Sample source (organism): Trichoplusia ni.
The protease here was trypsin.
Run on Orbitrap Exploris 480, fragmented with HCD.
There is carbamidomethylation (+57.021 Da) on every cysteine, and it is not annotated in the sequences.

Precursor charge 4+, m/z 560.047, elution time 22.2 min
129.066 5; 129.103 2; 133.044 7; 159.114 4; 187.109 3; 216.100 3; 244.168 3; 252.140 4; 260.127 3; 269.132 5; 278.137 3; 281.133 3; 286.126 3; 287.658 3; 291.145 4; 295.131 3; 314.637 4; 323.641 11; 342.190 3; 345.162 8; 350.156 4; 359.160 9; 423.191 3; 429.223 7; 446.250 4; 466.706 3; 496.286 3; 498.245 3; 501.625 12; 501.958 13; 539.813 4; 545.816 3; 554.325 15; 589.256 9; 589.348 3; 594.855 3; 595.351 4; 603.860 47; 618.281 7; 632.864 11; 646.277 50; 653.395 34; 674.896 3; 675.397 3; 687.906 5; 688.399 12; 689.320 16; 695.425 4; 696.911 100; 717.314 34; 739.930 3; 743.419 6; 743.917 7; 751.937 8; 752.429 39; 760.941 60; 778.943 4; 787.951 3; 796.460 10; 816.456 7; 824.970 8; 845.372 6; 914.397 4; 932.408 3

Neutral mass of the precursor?
Taking the proton mass 1.00728 off the m/z and then multiplying by 4 gives 2236.159 Da.

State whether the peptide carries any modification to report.
None to report.

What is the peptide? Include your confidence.
GRAGSCGAQSVVANARPRPTPK, firm, 99%

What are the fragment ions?
y2+ 244.168 | y6+ 695.425 | y10++ 554.325 | y11++ 603.860 | y12++ 653.395 | y13++ 696.911 | y14++ 760.941 | y15++ 796.460 | y16++ 824.970 | b4+ 342.190 | b5+ 429.223 | b6+ 589.256 | b6++ 295.131 | b7+ 646.277 | b7++ 323.641 | b8+ 717.314 | b8++ 359.160 | b9+ 845.372 | b9++ 423.191 | b10+ 932.408 | b10++ 466.706 | y1-H2O+ 129.103 | y10-NH3++ 545.816 | y11-H2O++ 594.855 | y11-NH3++ 595.351 | y13-H2O++ 687.906 | y13-NH3++ 688.399 | y14-H2O++ 751.937 | y14-NH3++ 752.429 | y15-NH3++ 787.951 | y16-NH3++ 816.456 | b6-H2O++ 286.126 | b7-H2O++ 314.637 | b8-H2O++ 350.156 | b10-H2O+ 914.397 | a7+ 618.281 | a8+ 689.320 | AG internal 129.066 | SV-CO internal 159.114 | SV internal 187.109 | QS internal 216.100 | Imm-C(cam) 133.044

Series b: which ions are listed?
b4, b5, b6, b7, b8, b9 and b10.